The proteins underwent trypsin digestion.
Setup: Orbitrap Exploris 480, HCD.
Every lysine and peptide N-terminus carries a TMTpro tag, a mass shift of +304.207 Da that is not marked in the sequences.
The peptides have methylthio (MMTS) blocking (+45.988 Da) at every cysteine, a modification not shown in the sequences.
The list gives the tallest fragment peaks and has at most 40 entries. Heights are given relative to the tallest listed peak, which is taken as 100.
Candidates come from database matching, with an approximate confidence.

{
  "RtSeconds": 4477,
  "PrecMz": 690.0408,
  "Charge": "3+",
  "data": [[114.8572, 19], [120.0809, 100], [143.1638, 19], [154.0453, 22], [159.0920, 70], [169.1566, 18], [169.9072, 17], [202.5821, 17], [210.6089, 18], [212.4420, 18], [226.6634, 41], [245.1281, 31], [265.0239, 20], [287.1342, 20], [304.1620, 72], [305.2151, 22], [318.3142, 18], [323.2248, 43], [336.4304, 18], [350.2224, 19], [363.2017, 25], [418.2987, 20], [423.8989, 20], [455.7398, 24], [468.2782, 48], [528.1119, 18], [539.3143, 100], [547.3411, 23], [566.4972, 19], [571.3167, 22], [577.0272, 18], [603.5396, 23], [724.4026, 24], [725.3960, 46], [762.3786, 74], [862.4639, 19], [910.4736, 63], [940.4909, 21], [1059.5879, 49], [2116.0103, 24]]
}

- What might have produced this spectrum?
  * YAWQGVALLPFVDER: confident, 99%

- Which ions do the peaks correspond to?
  120.0809 = immonium F, 159.0920 = immonium W, 245.1281 = PF internal, 287.1342 = y2-NH3+, 304.1620 = y2+, 305.2151 = tag ion, 468.2782 = b1+, 539.3143 = b2+, 571.3167 = y10-NH3++, 725.3960 = b3+, 762.3786 = y6+, 910.4736 = b5+, 1059.5879 = y9+